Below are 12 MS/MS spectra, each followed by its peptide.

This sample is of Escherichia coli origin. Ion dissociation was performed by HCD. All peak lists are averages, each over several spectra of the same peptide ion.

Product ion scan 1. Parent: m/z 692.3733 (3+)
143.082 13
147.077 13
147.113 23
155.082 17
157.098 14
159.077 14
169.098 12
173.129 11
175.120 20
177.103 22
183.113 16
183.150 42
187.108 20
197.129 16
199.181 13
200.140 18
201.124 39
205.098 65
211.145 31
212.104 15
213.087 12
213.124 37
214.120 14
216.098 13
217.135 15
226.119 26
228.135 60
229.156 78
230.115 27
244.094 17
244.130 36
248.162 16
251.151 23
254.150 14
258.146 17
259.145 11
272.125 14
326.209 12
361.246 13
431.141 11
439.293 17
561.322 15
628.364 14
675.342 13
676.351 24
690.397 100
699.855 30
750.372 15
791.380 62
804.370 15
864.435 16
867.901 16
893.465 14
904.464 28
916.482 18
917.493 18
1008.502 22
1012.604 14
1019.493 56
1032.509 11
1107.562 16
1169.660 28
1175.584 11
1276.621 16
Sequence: KGKGVCLITGVDLDDAELTK - 0.99
Monoisotopic mass: 2074.0980 Da
Organism: Escherichia coli
Peak identities: y1 147.113, b2-NH3 169.098, y2 248.162, y3 361.246, y5 561.322, y6 676.351, y7 791.380, y8 904.464, y9 1019.493, y11 1175.584, y12 1276.621

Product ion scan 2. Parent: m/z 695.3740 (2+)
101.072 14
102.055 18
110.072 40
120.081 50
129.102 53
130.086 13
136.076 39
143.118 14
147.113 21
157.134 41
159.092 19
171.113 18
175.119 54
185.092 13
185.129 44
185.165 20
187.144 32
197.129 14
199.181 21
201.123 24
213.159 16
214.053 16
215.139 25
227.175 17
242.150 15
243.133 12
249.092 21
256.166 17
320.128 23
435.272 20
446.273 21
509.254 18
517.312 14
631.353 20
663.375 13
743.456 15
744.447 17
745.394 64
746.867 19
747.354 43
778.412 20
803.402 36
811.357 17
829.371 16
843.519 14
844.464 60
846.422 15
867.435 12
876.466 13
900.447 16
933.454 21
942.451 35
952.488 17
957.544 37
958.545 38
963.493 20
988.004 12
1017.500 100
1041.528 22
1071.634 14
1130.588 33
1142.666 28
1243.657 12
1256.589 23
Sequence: TM(ox)ALDVAGVDILR - 0.90
Monoisotopic mass: 1388.7334 Da
Organism: Escherichia coli
Peak identities: y1 175.119, b2-CH4SO 185.092, b2 249.092, b3 320.128, parent-CH4SO^2+ 663.375, y7 743.456, y9 957.544, y9 isotope 958.545

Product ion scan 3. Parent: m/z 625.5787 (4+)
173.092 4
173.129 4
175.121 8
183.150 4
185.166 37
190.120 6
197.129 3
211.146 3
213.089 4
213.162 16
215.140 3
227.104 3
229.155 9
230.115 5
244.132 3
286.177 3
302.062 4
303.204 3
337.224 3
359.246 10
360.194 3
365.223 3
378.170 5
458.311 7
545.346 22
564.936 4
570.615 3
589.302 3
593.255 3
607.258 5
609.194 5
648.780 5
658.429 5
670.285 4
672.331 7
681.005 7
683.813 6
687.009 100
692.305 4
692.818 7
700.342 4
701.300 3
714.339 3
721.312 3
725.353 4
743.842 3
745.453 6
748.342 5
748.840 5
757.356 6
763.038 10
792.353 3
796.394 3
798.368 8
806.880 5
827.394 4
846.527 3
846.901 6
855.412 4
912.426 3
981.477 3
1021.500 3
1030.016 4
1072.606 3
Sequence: LVLDPGM(ox)GFFLGAAPETSLSVLAR with a sodium ion in place of a proton (+21.982 Da) (unlocalised) - 0.90
Peak identities: y1 175.121, a2 185.166, b2 213.162, y3 359.246, y4 458.311, y5 545.346, y6 658.429, y7 745.453, y8 846.527, y19^2+ 981.477, y20-NH3^2+ 1021.500, y20^2+ 1030.016

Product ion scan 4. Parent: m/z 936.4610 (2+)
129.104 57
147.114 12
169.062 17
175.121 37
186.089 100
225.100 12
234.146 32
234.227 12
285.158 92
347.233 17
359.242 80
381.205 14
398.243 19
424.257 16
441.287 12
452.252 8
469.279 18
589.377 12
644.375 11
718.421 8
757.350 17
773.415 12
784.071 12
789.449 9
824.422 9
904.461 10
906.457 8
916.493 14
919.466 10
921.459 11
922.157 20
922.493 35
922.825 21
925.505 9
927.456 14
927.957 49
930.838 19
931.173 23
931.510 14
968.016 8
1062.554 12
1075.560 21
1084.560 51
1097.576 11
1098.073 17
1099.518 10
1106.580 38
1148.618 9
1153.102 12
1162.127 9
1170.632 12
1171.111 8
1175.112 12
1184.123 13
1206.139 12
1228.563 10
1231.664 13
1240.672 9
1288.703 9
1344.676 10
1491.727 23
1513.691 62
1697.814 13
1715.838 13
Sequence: SHRFGWQAEEAVDIAR - 0.90
Monoisotopic mass: 1870.9074 Da
Organism: Escherichia coli
Peak identities: y1 175.121, b2 225.100, y3 359.242, b3 381.205, y6 644.375, b13^2+ 757.350, y7 773.415, y14^2+ 824.422, parent-H2O^2+ 927.456, parent-NH3^2+ 927.957, b9 1099.518, b10 1228.563, y12 1344.676, y13 1491.727, b13 1513.691, b15 1697.814

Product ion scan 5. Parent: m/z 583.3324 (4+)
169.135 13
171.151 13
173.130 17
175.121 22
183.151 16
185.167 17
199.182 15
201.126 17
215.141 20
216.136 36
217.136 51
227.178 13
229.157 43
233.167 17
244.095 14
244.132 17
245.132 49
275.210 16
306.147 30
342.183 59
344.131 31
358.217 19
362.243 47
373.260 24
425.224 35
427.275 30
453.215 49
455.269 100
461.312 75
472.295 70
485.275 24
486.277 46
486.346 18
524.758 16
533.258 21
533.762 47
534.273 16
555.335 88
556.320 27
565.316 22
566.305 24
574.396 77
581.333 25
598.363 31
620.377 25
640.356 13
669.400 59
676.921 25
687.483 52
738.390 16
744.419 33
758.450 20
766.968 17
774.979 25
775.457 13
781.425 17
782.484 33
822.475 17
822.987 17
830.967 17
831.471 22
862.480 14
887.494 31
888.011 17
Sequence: VSLEKLVEAYRELDQALVVR - 0.90
Monoisotopic mass: 2329.3005 Da
Organism: Escherichia coli
Peak identities: y1 175.121, y3 373.260, y4 486.346, y19^3+ 744.419, y13^2+ 781.425, y14^2+ 830.967, y14^2+ isotope 831.471, b15^2+ 887.494

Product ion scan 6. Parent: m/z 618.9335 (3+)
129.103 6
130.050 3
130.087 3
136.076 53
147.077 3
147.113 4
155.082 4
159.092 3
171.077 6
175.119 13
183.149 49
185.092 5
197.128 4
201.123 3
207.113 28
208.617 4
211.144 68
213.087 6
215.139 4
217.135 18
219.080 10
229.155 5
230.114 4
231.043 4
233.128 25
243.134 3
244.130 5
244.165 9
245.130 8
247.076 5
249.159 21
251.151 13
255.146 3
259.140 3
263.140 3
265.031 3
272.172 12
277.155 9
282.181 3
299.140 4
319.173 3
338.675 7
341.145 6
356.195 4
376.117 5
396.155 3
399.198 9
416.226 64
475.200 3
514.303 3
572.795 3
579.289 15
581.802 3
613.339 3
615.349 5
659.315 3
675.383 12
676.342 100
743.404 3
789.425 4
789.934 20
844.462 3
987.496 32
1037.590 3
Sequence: YYC(gsh)LSMLPYPSGR - 0.99
Monoisotopic mass: 1853.7787 Da
Organism: Escherichia coli
Peak identities: imm(Y) 136.076, y1 175.119, y4^2+ 208.617, a2 299.140, y3 319.173, y6^2+ 338.675, y4-NH3 399.198, y4 416.226, y5 579.289, y6-NH3 659.315, y6 676.342, y7 789.425

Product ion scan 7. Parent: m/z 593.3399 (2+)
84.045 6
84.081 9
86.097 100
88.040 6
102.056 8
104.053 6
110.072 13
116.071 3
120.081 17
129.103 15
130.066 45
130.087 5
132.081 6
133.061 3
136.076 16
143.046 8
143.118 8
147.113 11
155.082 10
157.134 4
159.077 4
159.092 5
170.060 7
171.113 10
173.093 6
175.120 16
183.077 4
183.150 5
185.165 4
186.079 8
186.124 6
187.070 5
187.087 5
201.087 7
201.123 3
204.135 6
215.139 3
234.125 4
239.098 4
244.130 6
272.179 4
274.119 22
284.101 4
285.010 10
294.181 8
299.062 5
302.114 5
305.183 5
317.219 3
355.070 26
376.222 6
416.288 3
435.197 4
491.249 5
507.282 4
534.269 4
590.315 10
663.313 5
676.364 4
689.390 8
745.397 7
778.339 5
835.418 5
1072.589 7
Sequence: (me)-VGEEVEIVGIK - 0.98
Monoisotopic mass: 1184.6653 Da
Peak identities: imm(E-H2O) 84.045, imm(K-NH3) 84.081, imm(L/I) 86.097, imm(E) 102.056, y1-H2O 129.103, y1-NH3 130.087, a2 143.118, y1 147.113, b2 171.113, y3 317.219, y4 416.288, y10 1072.589

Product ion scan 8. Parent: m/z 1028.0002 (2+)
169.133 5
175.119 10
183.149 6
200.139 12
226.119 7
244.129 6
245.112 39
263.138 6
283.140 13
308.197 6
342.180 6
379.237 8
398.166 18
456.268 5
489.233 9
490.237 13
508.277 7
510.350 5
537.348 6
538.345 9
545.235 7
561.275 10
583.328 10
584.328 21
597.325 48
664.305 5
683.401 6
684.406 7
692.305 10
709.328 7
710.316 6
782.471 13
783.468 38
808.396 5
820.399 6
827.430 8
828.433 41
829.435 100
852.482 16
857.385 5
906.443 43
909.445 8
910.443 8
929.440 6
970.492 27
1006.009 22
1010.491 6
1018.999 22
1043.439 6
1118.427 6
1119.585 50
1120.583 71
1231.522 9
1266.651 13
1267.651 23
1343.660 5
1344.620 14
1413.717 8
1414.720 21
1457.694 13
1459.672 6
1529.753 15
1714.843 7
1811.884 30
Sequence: AKPGQDF(no2)FPLTVNYQER - 0.90
Monoisotopic mass: 2053.9858 Da
Organism: Escherichia coli
Peak identities: y1 175.119, b2 200.139, y5-NH3 692.305, y5 709.328, y6 808.396, y7 909.445, y7 isotope 910.443, parent-H2O^2+ 1018.999, y9 1119.585, y10 1266.651

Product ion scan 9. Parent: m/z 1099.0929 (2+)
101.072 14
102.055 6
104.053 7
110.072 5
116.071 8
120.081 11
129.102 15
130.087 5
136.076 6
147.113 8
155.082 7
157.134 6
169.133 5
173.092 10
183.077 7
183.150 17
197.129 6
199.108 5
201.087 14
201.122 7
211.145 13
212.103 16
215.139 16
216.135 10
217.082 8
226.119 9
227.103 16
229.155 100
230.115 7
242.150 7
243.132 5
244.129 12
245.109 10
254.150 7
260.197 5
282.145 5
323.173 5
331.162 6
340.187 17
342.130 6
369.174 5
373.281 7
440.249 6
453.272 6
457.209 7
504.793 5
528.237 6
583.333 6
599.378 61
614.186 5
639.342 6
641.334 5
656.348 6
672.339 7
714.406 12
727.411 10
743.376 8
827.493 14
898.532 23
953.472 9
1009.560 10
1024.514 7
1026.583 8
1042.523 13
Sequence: EAVSKPLM(ox)DALQAIDPELLK - 0.90
Monoisotopic mass: 2196.1712 Da
Peak identities: imm(Q) 101.072, a1 102.055, imm(M) 104.053, y1-H2O 129.102, y1-NH3 130.087, y1 147.113, a2 173.092, b2-H2O 183.077, b2 201.087, y2 260.197, b3-H2O 282.145, internal-PEL 340.187, internal-DPE 342.130, b4-H2O 369.174, y3 373.281, internal-PELL 453.272, y5 599.378, b12-H2O^2+ 641.334, y6 714.406, y7 827.493, y8 898.532, y9-NH3 1009.560, y9 1026.583

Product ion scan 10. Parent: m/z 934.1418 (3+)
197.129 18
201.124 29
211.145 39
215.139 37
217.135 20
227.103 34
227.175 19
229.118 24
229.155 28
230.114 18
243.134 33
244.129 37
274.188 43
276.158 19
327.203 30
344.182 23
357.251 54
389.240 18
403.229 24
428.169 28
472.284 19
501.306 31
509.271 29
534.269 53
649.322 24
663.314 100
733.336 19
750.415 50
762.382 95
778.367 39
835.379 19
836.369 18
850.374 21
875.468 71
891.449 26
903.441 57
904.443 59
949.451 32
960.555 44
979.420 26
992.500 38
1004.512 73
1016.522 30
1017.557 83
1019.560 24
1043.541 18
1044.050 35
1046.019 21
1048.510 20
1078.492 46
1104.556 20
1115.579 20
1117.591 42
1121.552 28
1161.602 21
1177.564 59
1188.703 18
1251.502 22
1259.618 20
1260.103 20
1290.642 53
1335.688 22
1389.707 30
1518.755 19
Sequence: IVNAENTLLNEAEVLVVC(gsh)VDPLK - 0.90
Monoisotopic mass: 2799.4034 Da
Organism: Escherichia coli
Peak identities: b3 327.203, y3 357.251, y4 472.284, b5-H2O 509.271, y6 979.420, y7 1078.492, y8 1177.564, y9 1290.642, y10 1389.707, y11 1518.755

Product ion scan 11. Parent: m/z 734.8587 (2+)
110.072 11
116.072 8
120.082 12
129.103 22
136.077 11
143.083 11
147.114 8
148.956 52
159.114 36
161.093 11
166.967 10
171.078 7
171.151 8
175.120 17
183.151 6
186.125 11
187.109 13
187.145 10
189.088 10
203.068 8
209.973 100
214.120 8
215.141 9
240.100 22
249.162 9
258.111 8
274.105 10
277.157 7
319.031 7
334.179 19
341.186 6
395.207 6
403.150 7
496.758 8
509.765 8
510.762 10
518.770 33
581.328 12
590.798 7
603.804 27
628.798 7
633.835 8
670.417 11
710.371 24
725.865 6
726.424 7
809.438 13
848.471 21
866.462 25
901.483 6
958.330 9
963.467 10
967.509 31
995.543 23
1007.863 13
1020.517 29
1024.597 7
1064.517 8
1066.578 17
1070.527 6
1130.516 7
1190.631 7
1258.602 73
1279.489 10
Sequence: SDAEAFSMDKVLR - 0.90
Monoisotopic mass: 1467.7028 Da
Organism: Escherichia coli
Peak identities: imm(F) 120.082, y1 175.120, b2 203.068, b3 274.105, b4 403.150, y11^2+ 633.835, parent-H2O^2+ 725.865, y7 848.471, y8 995.543, y9 1066.578

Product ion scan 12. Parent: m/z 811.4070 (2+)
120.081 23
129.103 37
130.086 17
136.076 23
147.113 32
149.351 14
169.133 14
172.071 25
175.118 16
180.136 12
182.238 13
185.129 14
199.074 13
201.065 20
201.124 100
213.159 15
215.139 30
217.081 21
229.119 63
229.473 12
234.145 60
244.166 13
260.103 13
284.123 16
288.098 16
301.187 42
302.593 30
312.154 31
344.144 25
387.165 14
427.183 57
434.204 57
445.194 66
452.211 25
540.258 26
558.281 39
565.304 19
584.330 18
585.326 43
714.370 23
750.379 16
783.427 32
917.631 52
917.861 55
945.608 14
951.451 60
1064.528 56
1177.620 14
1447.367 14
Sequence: DIDTLISNNALW(diox)SK - 0.99
Monoisotopic mass: 1620.7995 Da
Organism: Escherichia coli
Peak identities: y1-H2O 129.103, y1-NH3 130.086, y1 147.113, internal-AL 185.129, internal-DT-H2O 199.074, a2 201.124, internal-TL 215.139, internal-DT 217.081, b2 229.119, y2 234.145, b3 344.144, internal-SNNA 387.165, b4-H2O 427.183, y3-H2O 434.204, b4 445.194, y3 452.211, b5 558.281, y4 565.304, y6 750.379, y8 951.451, y9 1064.528, y10 1177.620